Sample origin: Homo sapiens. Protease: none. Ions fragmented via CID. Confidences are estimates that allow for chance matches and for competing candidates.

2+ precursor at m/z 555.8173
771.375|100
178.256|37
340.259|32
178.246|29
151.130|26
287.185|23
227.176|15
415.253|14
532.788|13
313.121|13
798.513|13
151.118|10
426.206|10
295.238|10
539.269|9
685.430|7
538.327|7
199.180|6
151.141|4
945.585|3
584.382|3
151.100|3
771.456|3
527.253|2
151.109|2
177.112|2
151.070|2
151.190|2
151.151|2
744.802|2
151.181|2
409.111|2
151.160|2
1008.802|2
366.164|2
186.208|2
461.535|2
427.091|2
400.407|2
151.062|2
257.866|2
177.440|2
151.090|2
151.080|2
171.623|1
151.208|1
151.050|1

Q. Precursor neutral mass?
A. Result 1109.620 Da; calc: (m/z − 1.00728) × 2.

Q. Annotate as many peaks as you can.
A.
a2+	199.180
b2+	227.176
y2+	313.121
b3+	340.259
y3+	426.206
y4+	527.253
b5+	584.382
b6+	685.430
y6+	771.375
b7+	798.513
b8+	945.585

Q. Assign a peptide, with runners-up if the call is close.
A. LLIPFTIFM[+15.9949] [near certain]

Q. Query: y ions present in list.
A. y2, y3, y4 and y6.

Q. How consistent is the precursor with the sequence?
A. Theoretical m/z 555.8170; mass error +0.5 ppm.

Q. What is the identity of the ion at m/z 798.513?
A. At m/z 798.513 the ion is b7+, which denotes the first 7 residues (LLIPFTI), charge 1+.

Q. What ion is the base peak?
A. It is y6+ at m/z 771.375: the last 6 residues (PFTIFM), charge 1+.